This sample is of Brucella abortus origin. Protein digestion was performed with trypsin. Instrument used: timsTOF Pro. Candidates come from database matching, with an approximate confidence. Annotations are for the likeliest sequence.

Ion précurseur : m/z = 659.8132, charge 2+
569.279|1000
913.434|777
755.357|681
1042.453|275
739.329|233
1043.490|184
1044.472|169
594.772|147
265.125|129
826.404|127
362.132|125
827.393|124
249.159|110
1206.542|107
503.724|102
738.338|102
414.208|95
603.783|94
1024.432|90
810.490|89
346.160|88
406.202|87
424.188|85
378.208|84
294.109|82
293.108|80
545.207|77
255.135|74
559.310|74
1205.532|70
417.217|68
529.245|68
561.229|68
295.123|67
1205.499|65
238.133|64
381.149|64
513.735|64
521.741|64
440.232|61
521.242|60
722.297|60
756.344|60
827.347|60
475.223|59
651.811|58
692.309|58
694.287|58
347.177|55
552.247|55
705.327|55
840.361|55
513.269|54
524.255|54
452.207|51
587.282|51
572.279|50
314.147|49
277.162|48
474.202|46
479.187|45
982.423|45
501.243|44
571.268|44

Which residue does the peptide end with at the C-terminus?
That is arginine (R).

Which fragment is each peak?
569.279 → y5
913.434 → y8
755.357 → y6
1042.453 → y9
826.404 → y7
249.159 → a2
738.338 → y6-NH3
406.202 → b3
424.188 → y3-NH3
378.208 → a3
1205.532 → y10
521.741 → y9 2+
475.223 → b4-H2O
552.247 → y5-NH3
452.207 → int(WGAH)
474.202 → int(ESAW)

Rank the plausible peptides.
* IYESAWGAHER	99%

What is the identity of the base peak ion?
The ion y5 gives the peak at m/z 569.279; it corresponds to the last 5 residues (GAHER), charge 1+.

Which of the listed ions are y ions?
y5, y6, y7, y8, y9 and y10.

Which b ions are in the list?
b3.

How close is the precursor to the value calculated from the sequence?
Error +1.2 ppm vs. calculated m/z 659.8124.